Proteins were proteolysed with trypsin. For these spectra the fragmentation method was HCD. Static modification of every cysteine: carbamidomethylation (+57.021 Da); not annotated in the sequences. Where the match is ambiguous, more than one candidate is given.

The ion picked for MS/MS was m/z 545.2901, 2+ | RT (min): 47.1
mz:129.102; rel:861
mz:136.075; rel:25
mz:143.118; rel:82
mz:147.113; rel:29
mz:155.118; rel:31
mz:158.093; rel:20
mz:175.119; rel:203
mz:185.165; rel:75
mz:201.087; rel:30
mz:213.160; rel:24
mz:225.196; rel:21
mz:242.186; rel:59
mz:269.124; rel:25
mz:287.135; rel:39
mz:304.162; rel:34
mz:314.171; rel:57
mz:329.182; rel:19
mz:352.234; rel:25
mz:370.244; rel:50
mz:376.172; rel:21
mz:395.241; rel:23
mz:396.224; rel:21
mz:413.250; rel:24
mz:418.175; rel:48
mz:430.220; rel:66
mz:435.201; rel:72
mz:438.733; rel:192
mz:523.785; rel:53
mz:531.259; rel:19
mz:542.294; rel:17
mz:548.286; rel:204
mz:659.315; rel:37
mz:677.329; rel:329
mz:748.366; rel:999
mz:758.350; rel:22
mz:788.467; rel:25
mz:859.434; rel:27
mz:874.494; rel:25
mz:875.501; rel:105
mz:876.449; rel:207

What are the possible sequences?
(carb)-GLKAELMER
Confidence in the match: confident, 99%

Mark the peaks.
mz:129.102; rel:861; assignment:?
mz:136.075; rel:25; assignment:?
mz:143.118; rel:82; assignment:?
mz:147.113; rel:29; assignment:?
mz:155.118; rel:31; assignment:?
mz:158.093; rel:20; assignment:y1-NH3
mz:175.119; rel:203; assignment:y1
mz:185.165; rel:75; assignment:?
mz:201.087; rel:30; assignment:AE internal
mz:213.160; rel:24; assignment:?
mz:225.196; rel:21; assignment:?
mz:242.186; rel:59; assignment:LK internal
mz:269.124; rel:25; assignment:?
mz:287.135; rel:39; assignment:y2-NH3
mz:304.162; rel:34; assignment:y2
mz:314.171; rel:57; assignment:AEL internal
mz:329.182; rel:19; assignment:KAE internal
mz:352.234; rel:25; assignment:?
mz:370.244; rel:50; assignment:?
mz:376.172; rel:21; assignment:?
mz:395.241; rel:23; assignment:b4-H2O
mz:396.224; rel:21; assignment:b4-NH3
mz:413.250; rel:24; assignment:b4
mz:418.175; rel:48; assignment:y3-NH3
mz:430.220; rel:66; assignment:y7-NH3++
mz:435.201; rel:72; assignment:y3
mz:438.733; rel:192; assignment:y7++
mz:523.785; rel:53; assignment:?
mz:531.259; rel:19; assignment:y4-NH3
mz:542.294; rel:17; assignment:b5
mz:548.286; rel:204; assignment:y4
mz:659.315; rel:37; assignment:y5-H2O
mz:677.329; rel:329; assignment:y5
mz:748.366; rel:999; assignment:y6
mz:758.350; rel:22; assignment:?
mz:788.467; rel:25; assignment:?
mz:859.434; rel:27; assignment:y7-NH3
mz:874.494; rel:25; assignment:?
mz:875.501; rel:105; assignment:?
mz:876.449; rel:207; assignment:?